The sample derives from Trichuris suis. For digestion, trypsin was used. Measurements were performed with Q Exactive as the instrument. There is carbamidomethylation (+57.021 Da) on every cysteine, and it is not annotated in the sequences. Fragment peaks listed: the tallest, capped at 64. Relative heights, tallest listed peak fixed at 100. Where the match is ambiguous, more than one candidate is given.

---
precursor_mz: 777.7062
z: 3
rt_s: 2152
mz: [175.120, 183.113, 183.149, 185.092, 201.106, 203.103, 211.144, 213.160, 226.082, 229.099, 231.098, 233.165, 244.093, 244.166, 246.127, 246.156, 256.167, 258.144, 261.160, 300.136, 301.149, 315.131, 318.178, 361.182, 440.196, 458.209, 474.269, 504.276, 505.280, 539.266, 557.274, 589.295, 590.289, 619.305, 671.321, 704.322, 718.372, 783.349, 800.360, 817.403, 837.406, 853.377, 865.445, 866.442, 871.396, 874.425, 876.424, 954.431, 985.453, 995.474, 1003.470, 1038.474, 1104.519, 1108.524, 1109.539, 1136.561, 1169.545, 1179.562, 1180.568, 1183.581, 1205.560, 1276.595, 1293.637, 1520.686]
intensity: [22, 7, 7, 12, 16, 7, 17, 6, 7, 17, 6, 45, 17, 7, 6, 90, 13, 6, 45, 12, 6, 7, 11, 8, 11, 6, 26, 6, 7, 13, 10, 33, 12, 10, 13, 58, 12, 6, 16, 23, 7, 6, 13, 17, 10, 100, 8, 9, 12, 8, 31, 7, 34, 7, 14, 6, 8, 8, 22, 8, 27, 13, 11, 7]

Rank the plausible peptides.
GVVPMAGTVNEATTQ(deam)GLDDLDAR
Probability correct: 0.99
Competing matches: n/a

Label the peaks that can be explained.
175.120 is y1; 185.092 is int TT-H2O; 201.106 is int PM-CO; 203.103 is int TT; 226.082 is int NE-H2O; 229.099 is int PM; 231.098 is int TQ(deam); 244.093 is int NE; 246.156 is y2; 256.167 is b3; 258.144 is int GTV; 300.136 is int PMA; 315.131 is int NEA; 361.182 is y3; 458.209 is int PMAGT; 474.269 is y4; 557.274 is int PMAGTV; 589.295 is y5; 704.322 is y6; 817.403 is y7; 874.425 is y8; 985.453 is y9-H2O; 1003.470 is y9; 1038.474 is y20²⁺; 1104.519 is y10; 1109.539 is b12-NH3; 1205.560 is y11; 1276.595 is y12

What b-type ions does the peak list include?
b3.

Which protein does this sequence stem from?
Fructose-bisphosphate aldolase (M513_00518, A0A085MNM9), residues 143 to 165.

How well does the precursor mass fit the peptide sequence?
Referenced to the computed m/z of 777.7093, the error is -4.0 ppm.